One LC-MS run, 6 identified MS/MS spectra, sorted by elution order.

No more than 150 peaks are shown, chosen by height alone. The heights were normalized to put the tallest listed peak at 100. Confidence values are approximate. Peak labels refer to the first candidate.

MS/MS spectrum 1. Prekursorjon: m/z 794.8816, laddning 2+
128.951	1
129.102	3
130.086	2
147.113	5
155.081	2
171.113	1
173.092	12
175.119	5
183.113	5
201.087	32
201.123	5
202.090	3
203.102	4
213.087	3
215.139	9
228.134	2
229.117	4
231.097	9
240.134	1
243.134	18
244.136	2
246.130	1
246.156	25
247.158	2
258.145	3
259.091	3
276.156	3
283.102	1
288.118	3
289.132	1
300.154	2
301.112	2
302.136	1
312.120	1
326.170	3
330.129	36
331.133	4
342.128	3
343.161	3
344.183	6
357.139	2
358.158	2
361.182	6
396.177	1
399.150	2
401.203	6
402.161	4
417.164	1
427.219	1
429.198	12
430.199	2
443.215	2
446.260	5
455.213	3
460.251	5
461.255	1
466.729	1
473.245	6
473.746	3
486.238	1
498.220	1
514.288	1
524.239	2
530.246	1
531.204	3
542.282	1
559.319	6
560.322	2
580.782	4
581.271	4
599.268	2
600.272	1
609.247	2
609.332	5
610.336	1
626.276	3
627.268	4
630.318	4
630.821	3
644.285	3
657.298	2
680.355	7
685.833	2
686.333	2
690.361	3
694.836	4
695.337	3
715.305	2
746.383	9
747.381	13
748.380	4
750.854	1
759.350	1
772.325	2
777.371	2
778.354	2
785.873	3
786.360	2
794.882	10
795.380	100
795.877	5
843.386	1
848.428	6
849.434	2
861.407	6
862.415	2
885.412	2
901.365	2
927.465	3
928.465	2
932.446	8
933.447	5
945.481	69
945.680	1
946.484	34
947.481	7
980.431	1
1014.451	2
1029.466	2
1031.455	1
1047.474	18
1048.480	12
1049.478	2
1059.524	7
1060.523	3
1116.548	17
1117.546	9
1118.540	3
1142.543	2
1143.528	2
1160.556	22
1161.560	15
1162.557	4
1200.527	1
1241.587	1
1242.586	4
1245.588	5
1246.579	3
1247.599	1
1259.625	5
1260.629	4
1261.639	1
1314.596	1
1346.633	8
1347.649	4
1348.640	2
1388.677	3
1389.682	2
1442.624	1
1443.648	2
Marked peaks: 147.11 y1; 276.16 y2; 446.26 y4; 746.38 y6; 861.41 y7; 932.45 y8; 466.73 y8(2+); 1047.47 y9; 524.24 y9(2+); 1160.56 y10; 580.78 y10(2+); 1259.63 y11; 630.32 y11(2+); 1388.68 y12; 694.84 y12(2+); 201.09 b2; 330.13 b3; 429.20 b4; 542.28 b5; 980.43 b9; 1200.53 b11; 129.10 y1-H2O; 130.09 y1-NH3; 258.15 y2-H2O; 1029.47 y9-H2O; 1142.54 y10-H2O; 1143.53 y10-NH3; 685.83 y12-H2O(2+); 312.12 b3-H2O; 173.09 a2; 302.14 a3; 401.20 a4; 514.29 a5; 785.87 prec-H2O(2+); 786.36 prec-NH3(2+); 794.88 prec(2+); 171.11 int. GL; 201.12 int. EV-CO; 229.12 int. EV; 231.10 int. EE-CO; 259.09 int. EE; 300.15 int. LDA; 358.16 int. EEV; 202.09 b2+i; 331.13 b3+i; 430.20 b4+i; 630.82 y11(2+)+i; 686.33 y12-H2O(2+)+i; 695.34 y12(2+)+i; 862.42 y7+i; 933.45 y8+i; 1048.48 y9+i; 1049.48 y9+2i; 1161.56 y10+i; 1162.56 y10+2i; 1260.63 y11+i; 1261.64 y11+2i; 1389.68 y12+i
Top hit: AEEVLDADHYGLEK
Reliability: 0.99
Next best: none
PTMs: none; Molecular formula: C69H105N17O26; Error: +4.4 ppm; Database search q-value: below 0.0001; Protein's organism: Paracoccus denitrificans
Probably mixed in: IETEGNPTGMVVDAR (2+, m/z 794.88): 175.12 y1; 243.13 b2; 246.16 y2; 344.18 b3; 361.18 y3; 460.25 y4; 530.25 b5; 559.32 y5; 644.29 b6; 690.36 y6; 747.38 y7; 848.43 y8; 945.48 y9; 1059.52 y10; 1116.55 y11; 1245.59 y12; 1346.63 y13

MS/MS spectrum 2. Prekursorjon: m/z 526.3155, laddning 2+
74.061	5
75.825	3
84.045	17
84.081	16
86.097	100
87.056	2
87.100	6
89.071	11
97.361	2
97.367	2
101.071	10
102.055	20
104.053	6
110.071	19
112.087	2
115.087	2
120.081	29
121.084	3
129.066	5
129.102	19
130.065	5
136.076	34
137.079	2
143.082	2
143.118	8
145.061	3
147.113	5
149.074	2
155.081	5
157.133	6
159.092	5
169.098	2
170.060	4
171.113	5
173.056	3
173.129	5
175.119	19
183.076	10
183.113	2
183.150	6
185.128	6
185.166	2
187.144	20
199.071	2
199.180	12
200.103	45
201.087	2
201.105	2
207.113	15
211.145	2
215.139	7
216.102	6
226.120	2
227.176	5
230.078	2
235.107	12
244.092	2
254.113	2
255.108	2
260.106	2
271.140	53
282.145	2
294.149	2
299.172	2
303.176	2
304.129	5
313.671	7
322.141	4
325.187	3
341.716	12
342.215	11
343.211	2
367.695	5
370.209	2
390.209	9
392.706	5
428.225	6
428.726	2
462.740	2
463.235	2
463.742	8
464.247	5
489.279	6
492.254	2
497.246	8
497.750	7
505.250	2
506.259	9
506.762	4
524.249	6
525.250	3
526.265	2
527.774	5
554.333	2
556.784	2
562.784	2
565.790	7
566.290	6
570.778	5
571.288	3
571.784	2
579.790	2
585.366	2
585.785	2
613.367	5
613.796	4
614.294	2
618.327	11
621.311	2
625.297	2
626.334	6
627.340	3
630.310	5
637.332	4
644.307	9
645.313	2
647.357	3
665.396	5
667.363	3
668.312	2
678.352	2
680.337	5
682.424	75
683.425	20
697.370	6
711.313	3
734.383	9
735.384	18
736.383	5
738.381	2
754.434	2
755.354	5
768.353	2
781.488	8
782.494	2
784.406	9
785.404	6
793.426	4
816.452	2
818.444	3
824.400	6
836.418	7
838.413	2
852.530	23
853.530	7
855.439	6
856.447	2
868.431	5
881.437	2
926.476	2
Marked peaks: 175.12 y1; 585.37 y5; 682.42 y6; 341.72 y6(2+); 781.49 y7; 852.53 y8; 200.10 b2; 271.14 b3; 370.21 b4; 665.40 y6-NH3; 183.08 b2-NH3; 254.11 b3-NH3; 342.22 a4; 282.15 int. PPS; 299.17 int. QAV; 84.05 imm(Q-NH3); 86.10 imm(L/I); 101.07 imm(Q); 112.09 imm(R-NH3); 87.10 imm(L/I)+i; 201.11 b2+i; 683.43 y6+i; 782.49 y7+i; 853.53 y8+i
Top hit: AQAVPPSLLR
Reliability: 0.99
Next best: none
PTMs: none; Molecular formula: C47H82N14O13; Error: -2.0 ppm; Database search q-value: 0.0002; Protein's organism: Paracoccus denitrificans
Probably mixed in: WEPLYEGR (2+, m/z 525.26): 524.25 y4; 526.27 b4; 637.33 y5; 734.38 y6

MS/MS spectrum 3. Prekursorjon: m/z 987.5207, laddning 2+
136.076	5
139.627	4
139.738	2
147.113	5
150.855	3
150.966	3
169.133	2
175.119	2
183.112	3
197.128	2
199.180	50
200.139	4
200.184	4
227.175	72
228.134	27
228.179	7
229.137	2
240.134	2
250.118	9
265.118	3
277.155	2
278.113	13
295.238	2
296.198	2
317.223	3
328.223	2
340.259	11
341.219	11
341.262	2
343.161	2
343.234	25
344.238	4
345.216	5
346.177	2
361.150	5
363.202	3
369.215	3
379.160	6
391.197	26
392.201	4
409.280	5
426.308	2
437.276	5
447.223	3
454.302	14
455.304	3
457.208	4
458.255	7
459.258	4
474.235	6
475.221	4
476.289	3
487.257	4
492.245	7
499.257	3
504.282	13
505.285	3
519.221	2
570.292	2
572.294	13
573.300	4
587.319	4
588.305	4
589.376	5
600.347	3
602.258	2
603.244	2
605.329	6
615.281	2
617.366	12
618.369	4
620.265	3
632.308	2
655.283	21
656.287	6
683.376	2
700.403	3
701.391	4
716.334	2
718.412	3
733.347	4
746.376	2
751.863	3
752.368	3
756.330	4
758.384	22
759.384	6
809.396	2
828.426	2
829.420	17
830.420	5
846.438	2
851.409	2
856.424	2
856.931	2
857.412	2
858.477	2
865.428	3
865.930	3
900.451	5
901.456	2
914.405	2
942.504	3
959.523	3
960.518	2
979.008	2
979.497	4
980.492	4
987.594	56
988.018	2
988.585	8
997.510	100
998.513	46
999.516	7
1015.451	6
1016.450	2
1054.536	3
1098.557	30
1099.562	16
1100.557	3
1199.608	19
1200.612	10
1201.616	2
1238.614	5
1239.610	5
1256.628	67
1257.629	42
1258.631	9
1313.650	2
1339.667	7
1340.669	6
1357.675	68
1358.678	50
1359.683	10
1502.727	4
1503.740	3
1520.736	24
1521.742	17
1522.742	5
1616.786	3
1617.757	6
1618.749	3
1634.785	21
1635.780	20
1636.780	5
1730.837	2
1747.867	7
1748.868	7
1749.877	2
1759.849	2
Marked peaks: 147.11 y1; 343.23 y3; 758.38 y6; 829.42 y7; 900.45 y8; 997.51 y9; 499.26 y9(2+); 1098.56 y10; 1199.61 y11; 1256.63 y12; 1357.68 y13; 1520.74 y14; 1634.79 y15; 1747.87 y16; 227.18 b2; 340.26 b3; 454.30 b4; 617.37 b5; 718.41 b6; 979.50 y9-H2O; 980.49 y9-NH3; 1238.61 y12-H2O; 1339.67 y13-H2O; 1502.73 y14-H2O; 751.86 y14-H2O(2+); 1617.76 y15-NH3; 1730.84 y16-NH3; 865.43 y16-H2O(2+); 865.93 y16-NH3(2+); 437.28 b4-NH3; 700.40 b6-H2O; 701.39 b6-NH3; 858.48 b8-H2O; 959.52 b9-H2O; 199.18 a2; 426.31 a4; 979.01 prec-NH3(2+); 169.13 int. PV-CO; 197.13 int. PV; 200.14 int. IN-CO; 228.13 int. IN; 240.13 int. PAA; 250.12 int. NY-CO; 265.12 int. YT; 278.11 int. NY; 341.22 int. IIN; 361.15 int. NYT-H2O; 379.16 int. NYT; 391.20 int. INY; 492.25 int. INYT; 504.28 int. IINY; 655.28 int. PAAWND; 136.08 imm(Y); 200.18 a2+i; 228.18 b2+i; 229.14 int. IN+i; 341.26 b3+i; 344.24 y3+i; 392.20 int. INY+i; 455.30 b4+i; 505.29 int. IINY+i; 618.37 b5+i; 656.29 int. PAAWND+i; 752.37 y14-H2O(2+)+i; 759.38 y6+i; 830.42 y7+i; 901.46 y8+i; 960.52 b9-H2O+i; 998.51 y9+i; 999.52 y9+2i; 1099.56 y10+i; 1100.56 y10+2i; 1200.61 y11+i; 1201.62 y11+2i; 1239.61 y12-H2O+i; 1257.63 y12+i; 1258.63 y12+2i; 1340.67 y13-H2O+i; 1358.68 y13+i; 1359.68 y13+2i; 1503.74 y14-H2O+i; 1521.74 y14+i; 1522.74 y14+2i; 1618.75 y15-NH3+i; 1635.78 y15+i; 1636.78 y15+2i; 1748.87 y16+i; 1749.88 y16+2i
Top hit: LIINYTGTTPAAWNDPVK
Reliability: 0.99
Next best: none
PTMs: none; Molecular formula: C91H140N22O27; Error: +0.5 ppm; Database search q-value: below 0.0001; Protein's organism: Paracoccus denitrificans

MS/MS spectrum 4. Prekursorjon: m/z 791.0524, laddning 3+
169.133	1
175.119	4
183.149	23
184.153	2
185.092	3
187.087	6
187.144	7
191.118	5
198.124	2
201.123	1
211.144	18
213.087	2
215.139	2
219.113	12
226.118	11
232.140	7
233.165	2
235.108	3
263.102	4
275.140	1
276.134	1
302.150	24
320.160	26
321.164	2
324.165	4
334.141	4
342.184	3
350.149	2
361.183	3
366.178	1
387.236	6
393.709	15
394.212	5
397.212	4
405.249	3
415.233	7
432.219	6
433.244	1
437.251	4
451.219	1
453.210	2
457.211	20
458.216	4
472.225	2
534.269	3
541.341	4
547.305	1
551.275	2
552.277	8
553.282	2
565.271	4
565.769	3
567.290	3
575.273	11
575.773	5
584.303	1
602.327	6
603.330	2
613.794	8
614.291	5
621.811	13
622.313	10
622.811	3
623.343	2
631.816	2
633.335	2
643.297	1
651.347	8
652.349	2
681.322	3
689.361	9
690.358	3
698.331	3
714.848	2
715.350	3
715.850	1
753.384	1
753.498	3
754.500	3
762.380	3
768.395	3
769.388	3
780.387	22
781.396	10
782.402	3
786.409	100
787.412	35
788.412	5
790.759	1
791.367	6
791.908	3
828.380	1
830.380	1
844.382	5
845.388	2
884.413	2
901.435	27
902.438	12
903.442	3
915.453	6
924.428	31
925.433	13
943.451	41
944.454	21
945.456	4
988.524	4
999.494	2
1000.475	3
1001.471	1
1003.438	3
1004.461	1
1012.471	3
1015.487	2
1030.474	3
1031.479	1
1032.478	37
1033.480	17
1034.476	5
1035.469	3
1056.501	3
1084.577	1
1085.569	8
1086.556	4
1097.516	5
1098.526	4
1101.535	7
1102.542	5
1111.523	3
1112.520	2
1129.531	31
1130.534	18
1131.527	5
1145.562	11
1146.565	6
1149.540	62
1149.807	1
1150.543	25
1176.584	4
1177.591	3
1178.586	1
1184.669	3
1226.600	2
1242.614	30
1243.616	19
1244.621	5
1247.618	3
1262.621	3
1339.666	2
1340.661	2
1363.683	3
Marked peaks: 175.12 y1; 232.14 y2; 361.18 y3; 432.22 y4; 602.33 y6; 689.36 y7; 786.41 y8; 393.71 y8(2+); 901.44 y9; 451.22 y9(2+); 1032.48 y10; 1145.56 y11; 1242.61 y12; 621.81 y12(2+); 714.85 y13(2+); 324.17 b3; 437.25 b4; 552.28 b5; 651.35 b6; 780.39 b7; 943.45 b8; 472.23 b8(2+); 1129.53 b9; 565.27 b9(2+); 613.79 b10(2+); 1339.67 b11; 768.40 y8-H2O; 769.39 y8-NH3; 884.41 y9-NH3; 1015.49 y18-H2O(2+); 534.27 b5-H2O; 633.34 b6-H2O; 762.38 b7-H2O; 1111.52 b9-H2O; 915.45 a8; 1101.54 a9; 183.15 int. PI-CO; 185.09 int. PS; 211.14 int. PI; 213.09 int. DP; 342.18 int. PIM; 350.15 int. YW; 366.18 int. HLD; 453.21 int. SHLD; 457.21 int. PIMD; 184.15 int. PI-CO+i; 394.21 y8(2+)+i; 458.22 int. PIMD+i; 553.28 b5+i; 565.77 b9(2+)+i; 603.33 y6+i; 614.29 b10(2+)+i; 622.31 y12(2+)+i; 622.81 y12(2+)+2i; 652.35 b6+i; 690.36 y7+i; 715.35 y13(2+)+i; 715.85 y13(2+)+2i; 781.40 b7+i; 782.40 b7+2i; 787.41 y8+i; 788.41 y8+2i; 902.44 y9+i; 903.44 y9+2i; 944.45 b8+i; 945.46 b8+2i; 1033.48 y10+i; 1034.48 y10+2i; 1102.54 a9+i; 1112.52 b9-H2O+i; 1130.53 b9+i; 1146.57 y11+i; 1243.62 y12+i; 1244.62 y12+2i; 1340.66 b11+i
Top hit: VSHLDVEYWPIMDPSGLAEGR
Reliability: 0.99
Next best: none
PTMs: none; Molecular formula: C106H159N27O33S; Error: +1.7 ppm; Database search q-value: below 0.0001; Protein's organism: Paracoccus denitrificans

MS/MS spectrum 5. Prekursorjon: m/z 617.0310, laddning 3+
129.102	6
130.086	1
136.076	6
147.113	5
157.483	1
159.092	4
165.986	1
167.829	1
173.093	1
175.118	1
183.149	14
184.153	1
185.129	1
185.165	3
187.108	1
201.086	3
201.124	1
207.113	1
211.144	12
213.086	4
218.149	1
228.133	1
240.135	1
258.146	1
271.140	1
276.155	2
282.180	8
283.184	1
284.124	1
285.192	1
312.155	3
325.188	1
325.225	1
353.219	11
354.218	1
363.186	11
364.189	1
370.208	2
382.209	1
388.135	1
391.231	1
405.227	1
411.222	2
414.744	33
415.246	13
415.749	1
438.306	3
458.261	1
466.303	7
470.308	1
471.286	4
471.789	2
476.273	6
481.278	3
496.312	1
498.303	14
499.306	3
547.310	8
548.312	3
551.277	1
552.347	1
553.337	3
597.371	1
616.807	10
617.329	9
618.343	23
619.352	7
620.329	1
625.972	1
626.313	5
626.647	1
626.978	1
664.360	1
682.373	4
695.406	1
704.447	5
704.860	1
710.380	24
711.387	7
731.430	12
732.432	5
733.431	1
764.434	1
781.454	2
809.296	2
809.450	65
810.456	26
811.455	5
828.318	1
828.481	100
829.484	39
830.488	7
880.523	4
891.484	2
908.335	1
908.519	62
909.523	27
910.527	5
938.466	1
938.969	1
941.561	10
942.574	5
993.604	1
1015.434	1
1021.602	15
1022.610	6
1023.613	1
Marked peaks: 147.11 y1; 276.16 y2; 363.19 y3; 476.27 y4; 547.31 y5; 731.43 y7; 828.48 y8; 414.74 y8(2+); 941.56 y9; 471.29 y9(2+); 285.19 b3; 498.30 b5; 710.38 b7; 809.45 b8; 405.23 b8(2+); 908.52 b9; 1021.60 b10; 129.10 y1-H2O; 130.09 y1-NH3; 258.15 y2-H2O; 173.09 y3-H2O(2+); 458.26 y4-H2O; 382.21 b4-NH3; 481.28 b5-NH3; 891.48 b9-NH3; 470.31 a5; 781.45 a8; 880.52 a9; 993.60 a10; 183.15 int. LP-CO; 185.13 int. LA; 201.12 int. LS; 211.14 int. LP; 213.09 int. PD; 271.14 int. GVN; 282.18 int. PLA; 312.16 int. VPD; 353.22 int. PLAA; 370.21 int. GVNV; 411.22 int. VPDV; 466.30 int. PLAAL; 553.34 int. PLAALS; 184.15 int. LP-CO+i; 283.18 int. PLA+i; 364.19 y3+i; 415.25 y8(2+)+i; 415.75 y8(2+)+2i; 471.79 y9(2+)+i; 499.31 b5+i; 548.31 y5+i; 711.39 b7+i; 732.43 y7+i; 733.43 y7+2i; 810.46 b8+i; 811.46 b8+2i; 829.48 y8+i; 830.49 y8+2i; 909.52 b9+i; 910.53 b9+2i; 1022.61 b10+i; 1023.61 b10+2i
Top hit: KGVNVPDVVLPLAALSEK
Reliability: 0.99
Next best: none
PTMs: none; Molecular formula: C84H145N21O25; Error: -0.5 ppm; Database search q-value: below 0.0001; Protein's organism: Paracoccus denitrificans

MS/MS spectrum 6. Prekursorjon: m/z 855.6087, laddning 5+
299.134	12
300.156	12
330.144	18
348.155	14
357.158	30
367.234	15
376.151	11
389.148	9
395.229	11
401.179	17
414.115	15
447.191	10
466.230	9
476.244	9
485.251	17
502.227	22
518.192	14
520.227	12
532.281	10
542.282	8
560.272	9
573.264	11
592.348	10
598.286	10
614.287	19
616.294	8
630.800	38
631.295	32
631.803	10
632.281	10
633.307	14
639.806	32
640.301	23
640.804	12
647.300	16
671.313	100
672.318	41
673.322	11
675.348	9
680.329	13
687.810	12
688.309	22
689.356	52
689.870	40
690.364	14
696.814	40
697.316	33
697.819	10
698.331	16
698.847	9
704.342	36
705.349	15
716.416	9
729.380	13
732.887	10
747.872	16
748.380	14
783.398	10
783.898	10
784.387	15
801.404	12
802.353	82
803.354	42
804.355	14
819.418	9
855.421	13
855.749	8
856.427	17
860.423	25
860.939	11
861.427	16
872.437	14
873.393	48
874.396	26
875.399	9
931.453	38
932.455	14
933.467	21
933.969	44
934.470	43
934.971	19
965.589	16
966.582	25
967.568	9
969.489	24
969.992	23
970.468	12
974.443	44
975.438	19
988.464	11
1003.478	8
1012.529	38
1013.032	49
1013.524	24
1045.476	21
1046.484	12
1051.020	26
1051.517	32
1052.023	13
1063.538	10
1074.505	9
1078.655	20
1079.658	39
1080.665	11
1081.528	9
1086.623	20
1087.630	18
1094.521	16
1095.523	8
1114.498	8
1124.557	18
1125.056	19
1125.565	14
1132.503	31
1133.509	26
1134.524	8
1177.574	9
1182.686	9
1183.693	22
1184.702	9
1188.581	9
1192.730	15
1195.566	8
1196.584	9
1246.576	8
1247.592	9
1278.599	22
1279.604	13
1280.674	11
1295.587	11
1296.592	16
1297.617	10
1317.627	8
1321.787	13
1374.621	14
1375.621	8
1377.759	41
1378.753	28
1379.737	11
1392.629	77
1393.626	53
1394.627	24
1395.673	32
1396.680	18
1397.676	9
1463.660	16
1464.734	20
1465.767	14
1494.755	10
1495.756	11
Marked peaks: 485.25 y3; 614.29 y4; 671.31 y5; 802.35 y6; 873.39 y7; 974.44 y8; 1045.48 y9; 1132.50 y10; 1295.59 y11; 1392.63 y12; 696.81 y12(2+); 1463.66 y13; 729.38 b7; 860.42 b8; 931.45 b9; 466.23 b9(2+); 1094.52 b10; 1195.57 b11; 598.29 b11(2+); 1296.59 b12; 1395.67 b13; 698.33 b13(2+); 1494.76 b14; 747.87 b14(2+); 783.40 b15(2+); 299.13 y4-NH3(2+); 1114.50 y10-H2O; 1374.62 y12-H2O; 687.81 y12-H2O(2+); 688.31 y12-NH3(2+); 1177.57 b11-H2O; 1278.60 b12-H2O; 639.81 b12-H2O(2+); 860.94 b17-NH3(2+); 1081.53 b22-NH3(2+); 330.14 int. PYS-H2O; 348.16 int. PYS; 357.16 int. PMQ; 389.15 int. AMGE; 633.31 int. PMQYL; 704.34 int. PMQYLA; 672.32 y5+i; 673.32 y5+2i; 697.32 y12(2+)+i; 697.82 y12(2+)+2i; 705.35 int. PMQYLA+i; 748.38 b14(2+)+i; 783.90 b15(2+)+i; 803.35 y6+i; 804.36 y6+2i; 861.43 b8+i; 874.40 y7+i; 875.40 y7+2i; 932.46 b9+i; 975.44 y8+i; 1046.48 y9+i; 1095.52 b10+i; 1133.51 y10+i; 1279.60 b12-H2O+i; 1375.62 y12-H2O+i; 1393.63 y12+i; 1394.63 y12+2i; 1396.68 b13+i; 1397.68 b13+2i; 1495.76 b14+i
Top hit: KLEETGAMAYTTVVAATASDPAPMQYLAPYSATAMGEYFR
Reliability: 0.99
Next best: none
PTMs: none; Molecular formula: C190H289N45O61S3; Error: +0.3 ppm; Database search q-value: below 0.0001; Protein's organism: Paracoccus denitrificans
Probably mixed in: ELGLEPYDALSPPLMDAIATHIAK (3+, m/z 855.78): 300.16 b3; 542.28 b5; 988.46 b9; 1188.58 b11; 1377.76 y13

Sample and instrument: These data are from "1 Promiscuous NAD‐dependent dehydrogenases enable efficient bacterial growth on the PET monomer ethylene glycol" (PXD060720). Derived from Paracoccus denitrificans SD1. Experimental condition: material: cells. The protease here was trypsin. Data were collected with HCD fragmentation on Orbitrap Exploris 480.